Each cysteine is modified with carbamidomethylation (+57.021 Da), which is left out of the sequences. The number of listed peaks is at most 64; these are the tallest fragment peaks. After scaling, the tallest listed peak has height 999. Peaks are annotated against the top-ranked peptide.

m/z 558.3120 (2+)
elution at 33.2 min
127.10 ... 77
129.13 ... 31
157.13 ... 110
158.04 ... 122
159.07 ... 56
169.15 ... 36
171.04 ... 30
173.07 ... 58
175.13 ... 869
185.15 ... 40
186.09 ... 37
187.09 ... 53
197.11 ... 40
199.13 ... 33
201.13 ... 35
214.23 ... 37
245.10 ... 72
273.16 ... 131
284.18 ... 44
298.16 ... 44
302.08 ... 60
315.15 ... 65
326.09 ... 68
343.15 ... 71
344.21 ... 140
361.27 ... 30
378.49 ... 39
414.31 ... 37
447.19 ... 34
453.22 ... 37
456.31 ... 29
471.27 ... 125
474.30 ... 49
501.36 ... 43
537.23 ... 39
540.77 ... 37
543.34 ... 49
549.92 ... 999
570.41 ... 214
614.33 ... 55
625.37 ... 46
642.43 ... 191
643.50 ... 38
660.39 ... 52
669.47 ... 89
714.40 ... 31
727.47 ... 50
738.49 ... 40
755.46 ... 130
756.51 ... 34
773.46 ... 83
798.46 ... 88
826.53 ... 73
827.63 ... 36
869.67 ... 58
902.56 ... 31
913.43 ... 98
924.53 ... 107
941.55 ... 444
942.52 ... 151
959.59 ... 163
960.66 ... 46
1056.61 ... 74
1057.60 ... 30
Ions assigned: 129.13 (a1), 157.13 (y1-H2O), 158.04 (y1-NH3), 175.13 (y1), 197.11 (b2-NH3), 214.23 (b2), 273.16 (y2-NH3), 315.15 (a3), 326.09 (b3-NH3), 344.21 (y3-NH3), 361.27 (y3), 471.27 (b9^2 or y9-H2O^2), 474.30 (y4), 543.34 (b5), 625.37 (b6-NH3), 642.43 (b6), 643.50 (b6 M+1), 660.39 (y6), 727.47 (a7), 738.49 (b7-NH3), 755.46 (b7), 773.46 (y7), 798.46 (a8), 826.53 (b8), 827.63 (b8 M+1), 902.56 (y8), 924.53 (b9-NH3), 941.55 (b9), 959.59 (y9), 960.66 (y9 M+1)
ID: RGELSVLADR (high, 99%)
Modified residues: none
Formula: C46H82N16O16
Calculated mass: 1114.6095 Da
Mass error: -0.0 ppm
Bonds covered: 9 of 9
Measured neutral mass: 1114.609 Da
Stretches of unproven order: none

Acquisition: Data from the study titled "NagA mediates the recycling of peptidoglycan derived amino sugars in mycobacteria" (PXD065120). The analysed material came from Mycolicibacterium smegmatis. Protein cleavage by trypsin. Run on Orbitrap Fusion. Expect fragment mass errors of up to 0.5 m/z.